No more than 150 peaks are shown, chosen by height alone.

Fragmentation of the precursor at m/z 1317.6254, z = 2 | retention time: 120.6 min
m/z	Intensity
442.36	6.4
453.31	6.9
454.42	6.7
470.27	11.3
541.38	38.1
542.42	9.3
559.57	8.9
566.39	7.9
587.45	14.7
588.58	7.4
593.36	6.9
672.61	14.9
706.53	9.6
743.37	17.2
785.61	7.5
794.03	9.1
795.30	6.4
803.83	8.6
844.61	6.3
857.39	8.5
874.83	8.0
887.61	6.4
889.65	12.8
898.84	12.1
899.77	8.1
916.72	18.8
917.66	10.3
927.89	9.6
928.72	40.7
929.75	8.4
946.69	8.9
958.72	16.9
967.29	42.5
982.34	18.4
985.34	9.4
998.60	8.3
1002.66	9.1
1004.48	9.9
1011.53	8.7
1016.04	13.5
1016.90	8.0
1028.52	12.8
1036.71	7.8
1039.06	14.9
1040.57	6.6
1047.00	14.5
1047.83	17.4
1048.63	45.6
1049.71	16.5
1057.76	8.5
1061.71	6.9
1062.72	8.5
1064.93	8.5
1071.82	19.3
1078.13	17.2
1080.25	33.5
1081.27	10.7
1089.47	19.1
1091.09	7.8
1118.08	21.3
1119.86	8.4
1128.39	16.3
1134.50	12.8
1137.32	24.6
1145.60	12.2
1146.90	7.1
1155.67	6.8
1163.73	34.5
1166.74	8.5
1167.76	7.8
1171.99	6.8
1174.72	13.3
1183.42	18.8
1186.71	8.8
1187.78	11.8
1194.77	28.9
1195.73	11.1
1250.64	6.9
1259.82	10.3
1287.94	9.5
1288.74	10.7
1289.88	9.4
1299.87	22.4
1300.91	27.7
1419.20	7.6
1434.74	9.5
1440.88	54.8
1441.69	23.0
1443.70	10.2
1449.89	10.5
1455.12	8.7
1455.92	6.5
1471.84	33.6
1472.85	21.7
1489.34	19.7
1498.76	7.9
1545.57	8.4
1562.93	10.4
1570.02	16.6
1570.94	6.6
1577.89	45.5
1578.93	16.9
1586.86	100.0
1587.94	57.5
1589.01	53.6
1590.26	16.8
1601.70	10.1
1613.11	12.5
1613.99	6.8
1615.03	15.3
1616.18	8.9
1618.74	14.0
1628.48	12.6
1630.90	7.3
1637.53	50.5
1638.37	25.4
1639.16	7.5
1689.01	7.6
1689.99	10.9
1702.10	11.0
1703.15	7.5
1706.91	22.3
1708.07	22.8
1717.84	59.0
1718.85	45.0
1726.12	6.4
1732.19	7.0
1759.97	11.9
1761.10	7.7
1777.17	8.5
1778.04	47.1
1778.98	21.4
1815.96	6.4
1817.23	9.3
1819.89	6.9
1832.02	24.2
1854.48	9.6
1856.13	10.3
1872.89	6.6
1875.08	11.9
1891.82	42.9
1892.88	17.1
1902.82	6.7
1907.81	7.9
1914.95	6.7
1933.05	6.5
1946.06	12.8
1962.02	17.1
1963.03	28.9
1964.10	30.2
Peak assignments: y5 = 587.45 | y9 = 1048.63 | y10 +D = 1163.73 | y12 +NY = 1440.88 | y13 +H = 1577.89 | y14 +E = 1706.91 | y15 +A = 1778.04 | y15^2+ = 889.65 | y16 +N = 1891.82 | y16^2+ = 946.69 | y17 +A = 1963.03 | y17^2+ = 982.34 | y21^2+ = 1183.42 | b5 = 559.57 | b6 +L = 672.61 | b7 +A = 743.37 | b9 +NA = 928.72 | b10 +E = 1057.76 | b11 +H = 1194.77 | b13 +NY = 1471.84 | b14 +D = 1586.86 | b15 +M = 1717.84 | b16 +N = 1832.02 | b17 +T = 1933.05 | b17^2+ = 967.29 | y7-H2O = 785.61 | y14-H2O = 1689.01 | y15-H2O = 1759.97 | y17-NH3 = 1946.06 | b4-H2O = 470.27 | b5-H2O = 541.38 | b10-NH3 = 1040.57 | b17-H2O = 1914.95 | b5-H2O M+1 = 542.42 | y5 M+1 = 588.58 | b9 M+1 = 929.75 | y9 M+1 = 1049.71 | b11 M+1 = 1195.73 | y12 M+1 = 1441.69 | b13 M+1 = 1472.85 | y13 M+1 = 1578.93 | b14 M+1 = 1587.94 | y14 M+1 = 1708.07 | b15 M+1 = 1718.85 | y15-H2O M+1 = 1761.10 | y15 M+1 = 1778.98 | y16 M+1 = 1892.88 | y17 M+1 = 1964.10
Peptide matches:
  (+57.02)-VLMSALANAEHNYDMNTDELVVK 0.60
  VLM(+57.02)SALANAEHNYDMNTDELVVK 0.10
  none of these 0.30
The peaks do not settle the modification site.

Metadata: Sample from Staphylococcus aureus subsp. aureus str. Newman. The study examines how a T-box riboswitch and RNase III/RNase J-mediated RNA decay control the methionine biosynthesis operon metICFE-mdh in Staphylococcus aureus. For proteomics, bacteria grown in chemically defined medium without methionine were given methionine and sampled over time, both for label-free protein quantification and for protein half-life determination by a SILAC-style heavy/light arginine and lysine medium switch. Protease: trypsin. Peptide fragmentation: CID. Low-resolution MS/MS; allow 0.5 m/z on fragment masses.